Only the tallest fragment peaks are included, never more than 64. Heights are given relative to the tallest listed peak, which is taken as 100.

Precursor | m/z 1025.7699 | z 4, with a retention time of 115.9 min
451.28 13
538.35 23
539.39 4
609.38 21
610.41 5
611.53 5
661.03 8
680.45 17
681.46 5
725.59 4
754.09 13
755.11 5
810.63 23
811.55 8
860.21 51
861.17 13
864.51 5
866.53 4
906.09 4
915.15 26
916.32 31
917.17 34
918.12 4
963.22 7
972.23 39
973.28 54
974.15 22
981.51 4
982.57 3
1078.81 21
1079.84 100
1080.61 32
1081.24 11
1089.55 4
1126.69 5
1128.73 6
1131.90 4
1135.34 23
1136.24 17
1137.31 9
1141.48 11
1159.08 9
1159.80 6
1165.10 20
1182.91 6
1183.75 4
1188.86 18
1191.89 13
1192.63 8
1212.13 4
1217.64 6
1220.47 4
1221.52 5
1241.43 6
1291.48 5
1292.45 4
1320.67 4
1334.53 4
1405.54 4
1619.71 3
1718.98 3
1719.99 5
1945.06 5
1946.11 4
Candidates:
1) [+304.2071]-FALNNPEMVEGLVLINVNPC[+57.0215]AEGWM[+15.9949]DWAASK[+304.2071], probability 99%
PTMs: a TMTpro tag on the N-terminus, carbamidomethylation on C20, oxidation on M25 and a TMTpro tag on K31
Calculated monoisotopic mass: 4099.0503 Da
Intensity explained: 60%
Species: Homo sapiens
Measured neutral mass: 4099.050 Da
Stretches of unproven order: F1-N5, P6-M8, E10-G11, N16-V17, P19-W24
Fragment ions: 451.28 = y1, 538.35 = y2, 539.39 = y2 M+1, 609.38 = y3, 610.41 = y3 M+1, 661.03 = b9 2+, 680.45 = y4, 681.46 = y4 M+1, 754.09 = b11 2+, 810.63 = b12 2+, 860.21 = b13 2+, 864.51 = b5, 866.53 = y5, 915.15 = y13 2+, 972.23 = y14 2+, 973.28 = b15 2+, 981.51 = y6, 1078.81 = y16 2+, 1079.84 = b17 2+, 1128.73 = y7, 1135.34 = y17 2+, 1191.89 = y18 2+, 1221.52 = b8, 1241.43 = y19 2+, 1320.67 = b9, 1619.71 = b12, 1718.98 = b13, 1945.06 = b15, 1946.11 = b15 M+1

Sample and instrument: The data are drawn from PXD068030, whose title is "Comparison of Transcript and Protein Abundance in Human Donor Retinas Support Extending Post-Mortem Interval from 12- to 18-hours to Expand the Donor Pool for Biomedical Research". The material is from Homo sapiens. Conditions of this sample: material: retina (macular punch inferior to fovea); mixed in multiplex: post-mortem interval 12 h and 18 h, 7 donors; fraction: high pH fraction 32% acetonitrile. The proteins were cleaved with trypsin. Fragmentation by CID; spectra measured on Orbitrap Eclipse. Fragment m/z values are accurate only to about 0.5.